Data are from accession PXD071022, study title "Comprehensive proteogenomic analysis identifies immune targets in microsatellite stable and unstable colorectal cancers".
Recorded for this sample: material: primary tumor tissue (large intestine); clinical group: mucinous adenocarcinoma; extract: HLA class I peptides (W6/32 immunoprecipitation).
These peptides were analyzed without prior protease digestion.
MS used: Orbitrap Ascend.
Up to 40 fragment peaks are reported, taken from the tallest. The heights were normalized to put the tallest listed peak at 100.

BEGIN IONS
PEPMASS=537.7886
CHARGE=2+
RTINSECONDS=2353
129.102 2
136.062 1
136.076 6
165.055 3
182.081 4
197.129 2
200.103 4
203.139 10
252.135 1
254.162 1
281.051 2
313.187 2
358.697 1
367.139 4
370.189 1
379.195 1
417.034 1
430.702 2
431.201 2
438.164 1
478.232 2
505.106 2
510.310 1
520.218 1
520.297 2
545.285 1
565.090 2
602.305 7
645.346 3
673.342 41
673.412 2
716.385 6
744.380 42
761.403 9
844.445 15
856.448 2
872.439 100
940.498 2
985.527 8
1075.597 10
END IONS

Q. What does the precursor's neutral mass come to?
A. Taking the proton mass 1.00728 off the m/z and then multiplying by 2 gives 1073.563 Da.

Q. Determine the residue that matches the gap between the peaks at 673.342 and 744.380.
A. The observed gap, 71.038, agrees with the residue mass of alanine (A), 71.037.

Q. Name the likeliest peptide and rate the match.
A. RPYAGGAAQLA
Assignment confidence: 99%

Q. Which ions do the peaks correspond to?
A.
m/z 872.439: b_9
m/z 744.380: b_8
m/z 673.342: b_7
m/z 844.445: a_9
m/z 203.139: y_2
m/z 985.527: b_10
m/z 602.305: b_6
m/z 716.385: a_8
m/z 136.076: Y immonium
m/z 200.103: int AQ
m/z 645.346: a_7
m/z 313.187: y_3-H2O
m/z 545.285: b_5
m/z 254.162: b_2

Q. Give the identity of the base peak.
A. m/z 872.439: b_9, the first 9 residues (RPYAGGAAQ), charge 1+.

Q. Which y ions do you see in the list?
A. y2.